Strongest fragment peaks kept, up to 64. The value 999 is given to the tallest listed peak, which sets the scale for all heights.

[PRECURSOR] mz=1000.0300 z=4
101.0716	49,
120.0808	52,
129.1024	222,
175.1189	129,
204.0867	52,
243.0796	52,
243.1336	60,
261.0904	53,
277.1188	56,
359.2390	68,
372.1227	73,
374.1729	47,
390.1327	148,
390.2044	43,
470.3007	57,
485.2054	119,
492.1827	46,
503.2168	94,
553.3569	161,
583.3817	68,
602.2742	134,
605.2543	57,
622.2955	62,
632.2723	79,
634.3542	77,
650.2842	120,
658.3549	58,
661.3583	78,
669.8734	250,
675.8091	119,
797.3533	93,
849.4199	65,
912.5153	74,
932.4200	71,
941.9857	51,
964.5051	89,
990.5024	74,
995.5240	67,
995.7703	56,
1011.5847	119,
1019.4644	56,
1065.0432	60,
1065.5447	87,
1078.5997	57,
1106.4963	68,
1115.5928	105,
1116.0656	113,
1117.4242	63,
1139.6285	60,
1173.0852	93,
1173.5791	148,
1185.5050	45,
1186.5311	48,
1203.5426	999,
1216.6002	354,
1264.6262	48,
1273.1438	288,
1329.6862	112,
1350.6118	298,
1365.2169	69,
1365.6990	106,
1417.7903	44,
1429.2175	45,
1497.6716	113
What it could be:
#1 KILDINSQVQQALLSDTSNPAYREDIEASKDHLKR picked at isotope +1 [high, 90%]
Modified residues: none
Calculated mass: 3995.0712 Da
Bond coverage: 14 of 34
Stretches of unproven order: K1-D4, N6-Q8, D16-T17, S18-N19, P20-D31, H32-K34
Peak annotations:
1216.6002 y21(2+)
1273.1438 y22(2+)
669.8734 b12(2+)
553.3569 y4
1173.5791 y20(2+)+i
175.1189 y1
1011.5847 b9
1329.6862 y23(2+)
1173.0852 y20(2+)
964.5051 y16(2+)
1065.5447 y18(2+)+i
661.3583 b12-NH3(2+)
634.3542 b11(2+)
912.5153 b8
583.3817 b5
995.5240 precursor-NH3(4+)
1065.0432 y18(2+)
470.3007 b4
995.7703 precursor-NH3(4+)+i
101.0716 imm. Q
1264.6262 y22-NH3(2+)
1429.2175 y25(2+)
Likely also present: EMELFFPSSGGC(+57.02)GPANTAK [z=2] - b2 261.0904, b3 390.1327, b4 503.2168, b5 650.2842, y7 658.3549, b6 797.3533, y11 1019.4644, y12 1106.4963, y13 1203.5426, y14 1350.6118, y15 1497.6716

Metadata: Sample organism: Homo sapiens. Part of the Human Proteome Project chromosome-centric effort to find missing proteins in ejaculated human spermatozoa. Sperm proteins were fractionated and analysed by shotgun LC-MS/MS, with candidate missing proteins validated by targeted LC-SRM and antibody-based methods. Recorded for this sample: material: ejaculated spermatozoa. Proteolytic enzyme: trypsin. Spectra were acquired by HCD fragmentation.